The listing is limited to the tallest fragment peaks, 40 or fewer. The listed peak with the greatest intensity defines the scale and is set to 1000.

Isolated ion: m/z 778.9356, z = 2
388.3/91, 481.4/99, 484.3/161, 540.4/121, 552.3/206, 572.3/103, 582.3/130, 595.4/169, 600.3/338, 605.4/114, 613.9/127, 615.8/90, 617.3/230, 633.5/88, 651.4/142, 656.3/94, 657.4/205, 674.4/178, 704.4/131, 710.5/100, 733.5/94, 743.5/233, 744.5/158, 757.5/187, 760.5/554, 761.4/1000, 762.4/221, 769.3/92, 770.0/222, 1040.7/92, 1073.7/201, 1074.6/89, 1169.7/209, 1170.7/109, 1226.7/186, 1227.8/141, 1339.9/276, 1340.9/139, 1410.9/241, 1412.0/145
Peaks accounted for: 388.3: y4, 484.3: b4, 613.9: b11++, 710.5: b6, 770.0: prec-H2O++, 1040.7: b9, 1073.7: y10, 1074.6: y10 iso1, 1169.7: b10, 1170.7: b10 iso1, 1226.7: b11, 1227.8: b11 iso1, 1339.9: b12, 1340.9: b12 iso1, 1410.9: b13, 1412.0: b13 iso1
Ranked matches:
1) TILRPETTQEGLAK (very strong, 99%)
Monoisotopic mass: 1555.8570 Da
Error: -0.2 ppm
Matched intensity: 34%
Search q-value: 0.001
Protein match: acetyl-CoA C-acyltransferase (MXAN_5135, Q1D234)
Precursor neutral mass: 1555.857 Da
Specificity: one end was not made by the enzyme
Stretches of unproven order: T1-R4, P5-E6, T7-Q9

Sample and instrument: Sample from Myxococcus xanthus DK 1622. Experimental condition: strain: DK1622; material: colony cells from interaction zone; medium: CTT agar (1.5%); pairing: wild type with wild type (non-boundary); genotype: wild type. The sample was digested using trypsin. Instrument = LTQ Orbitrap Velos; fragmentation = CID. Fragments were measured at unit resolution, so match them within 0.5 m/z.